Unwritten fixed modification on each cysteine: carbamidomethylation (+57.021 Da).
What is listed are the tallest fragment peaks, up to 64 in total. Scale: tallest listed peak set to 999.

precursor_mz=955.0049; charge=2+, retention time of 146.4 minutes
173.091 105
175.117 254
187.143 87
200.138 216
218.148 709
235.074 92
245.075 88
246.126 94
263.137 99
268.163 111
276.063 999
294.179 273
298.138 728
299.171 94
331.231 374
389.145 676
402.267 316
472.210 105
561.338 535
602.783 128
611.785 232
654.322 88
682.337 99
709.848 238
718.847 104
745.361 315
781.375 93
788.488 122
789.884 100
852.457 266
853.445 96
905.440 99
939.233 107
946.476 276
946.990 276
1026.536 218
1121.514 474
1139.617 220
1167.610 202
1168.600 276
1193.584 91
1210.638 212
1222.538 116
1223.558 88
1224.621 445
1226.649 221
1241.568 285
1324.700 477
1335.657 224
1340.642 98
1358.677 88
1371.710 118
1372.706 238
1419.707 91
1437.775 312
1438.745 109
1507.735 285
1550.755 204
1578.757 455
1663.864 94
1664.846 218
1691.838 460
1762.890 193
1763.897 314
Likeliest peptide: ASAGNALNAITDTITAALAK + a sodium ion in place of a proton (+21.982 Da) (site open), 90%
Peak labels: 200.138 is y2-H2O; 218.148 is y2; 299.171 is int(NAL); 331.231 is y3; 402.267 is y4; 472.210 is b6; 788.488 is y8; 946.476 is p-NH3 2+; 1026.536 is y10; 1121.514 is b12; 1139.617 is y11; 1210.638 is y12; 1222.538 is b13; 1324.700 is y13; 1335.657 is b14; 1437.775 is y14; 1507.735 is b16; 1578.757 is b17; 1691.838 is b18; 1762.890 is b19; 1763.897 is b19 13C

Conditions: Enzyme used for proteolysis: trypsin. Which instrument and fragmentation? Q Exactive and HCD.